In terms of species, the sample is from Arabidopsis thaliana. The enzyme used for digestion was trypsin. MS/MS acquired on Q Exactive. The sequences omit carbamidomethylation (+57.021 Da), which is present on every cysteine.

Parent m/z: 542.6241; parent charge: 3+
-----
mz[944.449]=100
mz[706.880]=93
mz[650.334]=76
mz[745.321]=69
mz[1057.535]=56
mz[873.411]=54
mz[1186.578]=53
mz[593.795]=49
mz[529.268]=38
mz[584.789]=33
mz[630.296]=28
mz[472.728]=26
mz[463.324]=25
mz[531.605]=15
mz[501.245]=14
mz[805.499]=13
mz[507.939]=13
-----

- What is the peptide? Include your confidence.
  NVLLELAKDEYYR, 99%

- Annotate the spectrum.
  472.728 [y7++] | 501.245 [y3] | 529.268 [y8++] | 584.789 [y9-H2O++] | 593.795 [y9++] | 630.296 [y4] | 650.334 [y10++] | 706.880 [y11++] | 745.321 [y5] | 873.411 [y6] | 944.449 [y7] | 1057.535 [y8] | 1186.578 [y9]